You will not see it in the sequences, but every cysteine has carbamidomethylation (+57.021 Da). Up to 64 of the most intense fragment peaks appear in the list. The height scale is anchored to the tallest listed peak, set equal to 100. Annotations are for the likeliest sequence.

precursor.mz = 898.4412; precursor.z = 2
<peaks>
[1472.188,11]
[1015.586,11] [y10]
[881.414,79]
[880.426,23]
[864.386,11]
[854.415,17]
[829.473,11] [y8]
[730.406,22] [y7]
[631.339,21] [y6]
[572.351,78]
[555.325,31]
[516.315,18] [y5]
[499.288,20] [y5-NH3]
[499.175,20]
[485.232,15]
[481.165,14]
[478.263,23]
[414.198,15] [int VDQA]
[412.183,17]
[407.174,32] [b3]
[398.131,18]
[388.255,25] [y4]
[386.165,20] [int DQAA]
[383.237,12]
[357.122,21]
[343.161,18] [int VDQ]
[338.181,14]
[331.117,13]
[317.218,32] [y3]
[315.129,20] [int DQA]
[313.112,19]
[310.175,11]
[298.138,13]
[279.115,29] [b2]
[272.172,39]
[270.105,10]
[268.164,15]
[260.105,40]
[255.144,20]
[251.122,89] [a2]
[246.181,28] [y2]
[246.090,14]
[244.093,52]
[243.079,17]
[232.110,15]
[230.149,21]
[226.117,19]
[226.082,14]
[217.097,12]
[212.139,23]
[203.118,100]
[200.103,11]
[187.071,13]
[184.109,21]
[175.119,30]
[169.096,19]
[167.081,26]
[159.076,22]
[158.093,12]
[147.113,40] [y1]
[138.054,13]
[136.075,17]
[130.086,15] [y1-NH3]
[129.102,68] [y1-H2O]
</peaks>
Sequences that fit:
1) FMQMNESVVVDQAAVK, probability 0.99
PTMs: none
Molecular formula: C77H126N20O25S2
Monoisotopic mass: 1794.8644 Da
Matched intensity: 34%
Protein match: Intraflagellar transport protein 80 (CHLRE_03g204150v5, A5Z0S9)
Taxon: Chlamydomonas reinhardtii
Observed mass: 1794.868 Da
Order not shown by the fragments: F1-M2, M4-E6, S7-V8

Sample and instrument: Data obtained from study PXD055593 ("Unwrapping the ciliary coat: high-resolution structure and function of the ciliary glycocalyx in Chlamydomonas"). The specimen is from Chlamydomonas reinhardtii. Conditions of this sample: strain: M32; genotype: wild type; material: isolated cilia. Peptides were generated by digestion with trypsin. Recorded with HCD fragmentation (instrument: Q Exactive HF).